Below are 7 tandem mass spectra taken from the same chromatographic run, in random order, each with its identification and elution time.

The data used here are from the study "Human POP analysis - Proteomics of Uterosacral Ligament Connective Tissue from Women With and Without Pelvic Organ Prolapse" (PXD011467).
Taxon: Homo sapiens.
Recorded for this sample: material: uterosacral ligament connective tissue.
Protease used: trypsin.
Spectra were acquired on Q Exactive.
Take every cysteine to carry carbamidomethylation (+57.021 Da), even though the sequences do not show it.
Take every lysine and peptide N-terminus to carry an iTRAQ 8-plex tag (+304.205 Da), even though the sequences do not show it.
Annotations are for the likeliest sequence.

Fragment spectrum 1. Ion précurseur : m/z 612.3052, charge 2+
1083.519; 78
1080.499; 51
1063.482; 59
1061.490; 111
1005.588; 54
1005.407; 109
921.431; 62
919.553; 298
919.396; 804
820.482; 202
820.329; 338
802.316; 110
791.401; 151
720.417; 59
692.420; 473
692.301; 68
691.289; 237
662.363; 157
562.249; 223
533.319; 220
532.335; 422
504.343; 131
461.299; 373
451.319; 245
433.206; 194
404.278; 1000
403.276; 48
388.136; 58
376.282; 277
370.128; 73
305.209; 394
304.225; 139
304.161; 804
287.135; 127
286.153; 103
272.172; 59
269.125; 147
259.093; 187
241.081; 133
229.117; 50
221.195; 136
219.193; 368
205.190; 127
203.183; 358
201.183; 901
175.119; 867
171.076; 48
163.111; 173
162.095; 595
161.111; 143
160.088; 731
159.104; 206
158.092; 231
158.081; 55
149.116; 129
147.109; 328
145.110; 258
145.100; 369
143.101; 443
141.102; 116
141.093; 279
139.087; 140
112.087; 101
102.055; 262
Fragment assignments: {"175.119": "y1+ +R", "304.161": "y2+ +E", "433.206": "y3+ +E", "562.249": "y4+ +E", "691.289": "y5+ +E", "820.329": "y6+ +E", "404.278": "b1+ +V", "533.319": "b2+ +E", "662.363": "b3+ +E", "791.401": "b4+ +E", "158.092": "y1-NH3+", "286.153": "y2-H2O+", "287.135": "y2-NH3+", "802.316": "y6-H2O+", "376.282": "a1+", "388.136": "EEE internal", "102.055": "imm E", "112.087": "imm R-NH3", "305.209": "whole tag"}
Top hit: VEEEEER
ID confidence: 99%
tR = 17.3 min

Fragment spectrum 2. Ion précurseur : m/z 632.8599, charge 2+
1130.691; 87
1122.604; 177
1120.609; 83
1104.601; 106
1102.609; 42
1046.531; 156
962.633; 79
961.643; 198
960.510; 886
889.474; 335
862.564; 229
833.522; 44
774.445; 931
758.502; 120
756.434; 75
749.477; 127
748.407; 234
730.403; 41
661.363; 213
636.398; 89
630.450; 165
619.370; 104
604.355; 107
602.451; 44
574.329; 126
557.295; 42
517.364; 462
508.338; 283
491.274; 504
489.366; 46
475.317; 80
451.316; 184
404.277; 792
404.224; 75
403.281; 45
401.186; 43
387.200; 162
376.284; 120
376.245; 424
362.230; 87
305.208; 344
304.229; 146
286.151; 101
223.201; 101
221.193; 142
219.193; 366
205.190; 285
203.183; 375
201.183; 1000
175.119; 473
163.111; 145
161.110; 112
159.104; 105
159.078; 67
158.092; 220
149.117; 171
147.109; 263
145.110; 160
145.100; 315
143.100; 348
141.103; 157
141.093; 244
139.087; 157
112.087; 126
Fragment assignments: {"175.119": "y1+ +R", "404.224": "y4+ +TGA", "574.329": "y6+ +GI", "661.363": "y7+ +S", "774.445": "y8+ +L", "889.474": "y9+ +D", "376.245": "b1+ +A", "491.274": "b2+ +D", "604.355": "b3+ +L", "748.407": "b5+ +SG", "158.092": "y1-NH3+", "286.151": "y3-NH3+", "387.200": "y4-NH3+", "557.295": "y6-NH3+", "756.434": "y8-H2O+", "730.403": "b5-H2O+", "112.087": "imm R-NH3"}
Top hit: ADLSGITGAR
ID confidence: 99%
tR = 33.1 min

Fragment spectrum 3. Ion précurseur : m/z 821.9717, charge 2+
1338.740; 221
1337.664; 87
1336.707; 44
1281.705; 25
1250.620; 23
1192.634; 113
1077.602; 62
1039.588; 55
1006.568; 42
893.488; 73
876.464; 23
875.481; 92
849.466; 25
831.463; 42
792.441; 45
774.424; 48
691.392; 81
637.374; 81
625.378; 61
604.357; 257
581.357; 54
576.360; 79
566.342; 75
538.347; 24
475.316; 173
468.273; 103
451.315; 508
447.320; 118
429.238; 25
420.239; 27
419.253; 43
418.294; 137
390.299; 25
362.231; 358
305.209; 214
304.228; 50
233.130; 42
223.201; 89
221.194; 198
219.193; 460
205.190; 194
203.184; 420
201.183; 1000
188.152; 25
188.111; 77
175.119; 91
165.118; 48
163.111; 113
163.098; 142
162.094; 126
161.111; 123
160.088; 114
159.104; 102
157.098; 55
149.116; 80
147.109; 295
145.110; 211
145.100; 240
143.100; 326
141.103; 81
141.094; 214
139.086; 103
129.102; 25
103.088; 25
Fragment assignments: {"451.315": "y1+ +K", "566.342": "y2+ +D", "637.374": "y3+ +A", "1039.588": "y7+", "1281.705": "y9+ +LE", "362.231": "b1+ +G", "475.316": "b2+ +L", "604.357": "b3+ +E", "691.392": "b4+ +S", "792.441": "b5+ +T", "893.488": "b6+ +T", "1006.568": "b7+ +L", "1077.602": "b8+ +A", "1192.634": "b9+ +D", "468.273": "y6-NH3++", "774.424": "b5-H2O+", "875.481": "b6-H2O+", "447.320": "a2+", "576.360": "a3+", "305.209": "whole tag"}
Top hit: GLESTTLADK
ID confidence: 99%
tR = 32.8 min

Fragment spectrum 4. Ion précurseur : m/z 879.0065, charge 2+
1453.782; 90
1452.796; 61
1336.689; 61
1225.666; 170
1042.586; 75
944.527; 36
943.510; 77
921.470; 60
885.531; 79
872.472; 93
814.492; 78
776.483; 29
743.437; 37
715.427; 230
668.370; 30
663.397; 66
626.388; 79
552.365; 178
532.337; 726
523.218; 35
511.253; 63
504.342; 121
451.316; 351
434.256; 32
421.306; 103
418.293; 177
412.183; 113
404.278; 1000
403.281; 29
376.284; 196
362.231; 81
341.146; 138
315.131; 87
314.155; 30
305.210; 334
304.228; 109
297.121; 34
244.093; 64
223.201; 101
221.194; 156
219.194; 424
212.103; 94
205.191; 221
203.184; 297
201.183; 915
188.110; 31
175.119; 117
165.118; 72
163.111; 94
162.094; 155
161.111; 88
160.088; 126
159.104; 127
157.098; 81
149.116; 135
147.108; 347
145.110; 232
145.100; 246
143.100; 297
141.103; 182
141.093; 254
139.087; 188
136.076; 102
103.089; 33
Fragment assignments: {"451.316": "y1+ +K", "552.365": "y2+ +T", "715.427": "y3+ +Y", "814.492": "y4+ +V", "885.531": "y5+ +A", "1225.666": "y8+ +PNE", "404.278": "b1+ +V", "532.337": "b2+ +Q", "743.437": "b4+ +PN", "872.472": "b5+ +E", "943.510": "b6+ +A", "1042.586": "b7+ +V", "1336.689": "y9-NH3+", "376.284": "a1+", "504.342": "a2+", "315.131": "NEA internal", "341.146": "PNE internal", "412.183": "PNEA internal", "136.076": "imm Y", "305.210": "whole tag"}
Top hit: VQPNEAVYTK
ID confidence: 99%
tR = 29.2 min

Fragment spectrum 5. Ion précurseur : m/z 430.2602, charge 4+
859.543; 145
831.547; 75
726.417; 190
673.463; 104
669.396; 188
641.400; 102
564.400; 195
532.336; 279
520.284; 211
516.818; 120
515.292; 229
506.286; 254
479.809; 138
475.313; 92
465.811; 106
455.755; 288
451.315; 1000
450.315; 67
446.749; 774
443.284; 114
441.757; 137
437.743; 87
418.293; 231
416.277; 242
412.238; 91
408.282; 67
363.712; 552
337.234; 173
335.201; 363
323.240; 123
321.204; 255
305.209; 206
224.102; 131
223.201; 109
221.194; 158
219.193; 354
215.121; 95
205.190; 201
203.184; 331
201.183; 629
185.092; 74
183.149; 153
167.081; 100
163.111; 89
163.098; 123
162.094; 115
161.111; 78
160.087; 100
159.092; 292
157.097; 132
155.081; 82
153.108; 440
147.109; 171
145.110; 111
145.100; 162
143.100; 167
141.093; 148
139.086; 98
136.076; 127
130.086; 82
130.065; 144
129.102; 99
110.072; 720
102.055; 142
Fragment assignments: {"451.315": "y1+ +K", "564.400": "y2+ +L", "418.293": "b1+ +L", "475.313": "b2+ +G", "532.336": "b3+ +G", "669.396": "b4+ +H", "335.201": "b4++", "726.417": "b5+ +G", "363.712": "b5++", "412.238": "b6++ +P", "455.755": "b7++ +S", "446.749": "b7-H2O++", "520.284": "b8-H2O++", "641.400": "a4+", "110.072": "imm H", "305.209": "whole tag"}
Top hit: LGGHGPSFPLK
ID confidence: 99%
tR = 42.2 min

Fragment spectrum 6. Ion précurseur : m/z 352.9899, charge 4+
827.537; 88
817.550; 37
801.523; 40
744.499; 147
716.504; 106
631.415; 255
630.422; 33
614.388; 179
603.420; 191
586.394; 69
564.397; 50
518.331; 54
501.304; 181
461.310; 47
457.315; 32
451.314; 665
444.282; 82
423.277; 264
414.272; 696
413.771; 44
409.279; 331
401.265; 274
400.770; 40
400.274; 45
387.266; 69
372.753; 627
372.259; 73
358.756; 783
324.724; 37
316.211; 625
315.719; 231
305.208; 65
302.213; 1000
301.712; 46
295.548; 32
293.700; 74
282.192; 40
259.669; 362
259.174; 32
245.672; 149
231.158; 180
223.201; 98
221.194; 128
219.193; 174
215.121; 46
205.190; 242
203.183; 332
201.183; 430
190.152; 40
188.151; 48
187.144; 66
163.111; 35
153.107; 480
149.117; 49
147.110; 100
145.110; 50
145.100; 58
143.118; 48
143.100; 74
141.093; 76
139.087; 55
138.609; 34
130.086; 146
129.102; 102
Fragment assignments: {"451.314": "y1+ +K", "564.397": "y2+ +L", "461.310": "b1+ +R", "231.158": "b1++", "518.331": "b2+ +G", "259.669": "b2++", "631.415": "b3+ +I", "316.211": "b3++", "744.499": "b4+ +L", "372.753": "b4++", "423.277": "b5++ +T", "501.304": "b2-NH3+", "614.388": "b3-NH3+", "827.537": "b5-H2O+", "414.272": "b5-H2O++", "603.420": "a3+", "716.504": "a4+", "305.208": "whole tag"}
Top hit: RGILTLK
ID confidence: 99%
tR = 37.8 min

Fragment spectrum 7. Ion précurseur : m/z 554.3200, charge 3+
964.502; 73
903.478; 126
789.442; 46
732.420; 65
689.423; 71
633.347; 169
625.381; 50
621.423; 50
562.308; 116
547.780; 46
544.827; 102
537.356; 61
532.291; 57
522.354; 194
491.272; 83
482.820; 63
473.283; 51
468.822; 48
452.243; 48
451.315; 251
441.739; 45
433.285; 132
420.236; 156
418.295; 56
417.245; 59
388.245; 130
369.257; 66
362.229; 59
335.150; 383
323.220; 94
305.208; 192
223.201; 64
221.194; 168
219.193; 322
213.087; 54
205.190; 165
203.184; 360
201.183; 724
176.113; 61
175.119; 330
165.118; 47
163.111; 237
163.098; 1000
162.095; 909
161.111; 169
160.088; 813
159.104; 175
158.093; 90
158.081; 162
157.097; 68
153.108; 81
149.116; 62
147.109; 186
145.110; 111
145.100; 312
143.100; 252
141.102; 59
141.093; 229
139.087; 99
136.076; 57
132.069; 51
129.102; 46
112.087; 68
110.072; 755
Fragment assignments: {"451.315": "y1+ +K", "522.354": "y2+ +A", "621.423": "y3+ +V", "420.236": "b1+ +D", "491.272": "b2+ +A", "562.308": "b3+ +A", "633.347": "b4+ +A", "732.420": "b5+ +V", "789.442": "b6+ +G", "903.478": "b7+ +N", "110.072": "imm H", "305.208": "whole tag"}
Top hit: DAAAVGNHVAK
ID confidence: 99%
tR = 22.1 min